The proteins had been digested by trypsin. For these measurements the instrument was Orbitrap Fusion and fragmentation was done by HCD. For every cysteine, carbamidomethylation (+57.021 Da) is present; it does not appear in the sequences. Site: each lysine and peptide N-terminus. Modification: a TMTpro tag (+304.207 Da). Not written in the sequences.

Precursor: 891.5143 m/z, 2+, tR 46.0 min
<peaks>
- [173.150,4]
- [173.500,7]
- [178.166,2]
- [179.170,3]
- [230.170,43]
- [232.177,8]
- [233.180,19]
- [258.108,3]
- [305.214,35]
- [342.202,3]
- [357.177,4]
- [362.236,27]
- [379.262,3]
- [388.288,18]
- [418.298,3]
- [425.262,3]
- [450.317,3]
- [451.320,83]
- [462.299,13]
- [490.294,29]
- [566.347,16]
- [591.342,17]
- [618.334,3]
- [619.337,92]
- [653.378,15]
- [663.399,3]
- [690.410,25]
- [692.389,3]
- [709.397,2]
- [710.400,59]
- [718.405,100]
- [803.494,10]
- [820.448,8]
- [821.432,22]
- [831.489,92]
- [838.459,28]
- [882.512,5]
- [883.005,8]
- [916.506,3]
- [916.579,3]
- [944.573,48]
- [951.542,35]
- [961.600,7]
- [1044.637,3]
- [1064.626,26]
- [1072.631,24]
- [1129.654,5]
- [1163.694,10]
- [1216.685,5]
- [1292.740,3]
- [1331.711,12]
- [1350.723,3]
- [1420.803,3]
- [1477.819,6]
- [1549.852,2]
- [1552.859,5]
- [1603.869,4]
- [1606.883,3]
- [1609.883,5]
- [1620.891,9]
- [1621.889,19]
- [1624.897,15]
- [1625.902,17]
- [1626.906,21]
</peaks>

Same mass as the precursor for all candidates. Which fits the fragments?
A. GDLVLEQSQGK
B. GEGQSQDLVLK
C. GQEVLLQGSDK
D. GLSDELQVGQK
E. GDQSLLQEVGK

The peptide is GQEVLLQGSDK (C). Matched ions (b and y): 5 for A, 4 for B, 20 for C, 4 for D and 5 for E.

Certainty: 99%
Identified fragments: 258.108 is int. QE | 305.214 is whole tag | 342.202 is int. EVL | 357.177 is int. QEV | 362.236 is b1 | 451.320 is y1 | 462.299 is a2 | 490.294 is b2 | 566.347 is y2 | 591.342 is a3 | 619.337 is b3 | 653.378 is y3 | 690.410 is a4 | 692.389 is y4-H2O | 710.400 is y4 | 718.405 is b4 | 803.494 is a5 | 820.448 is y5-H2O | 821.432 is y5-NH3 | 831.489 is b5 | 838.459 is y5 | 882.512 is p-H2O(2+) | 883.005 is p-NH3(2+) | 916.579 is a6 | 944.573 is b6 | 951.542 is y6 | 1044.637 is a7 | 1064.626 is y7 | 1072.631 is b7 | 1129.654 is b8 | 1163.694 is y8 | 1216.685 is b9 | 1292.740 is y9 | 1331.711 is b10 | 1420.803 is y10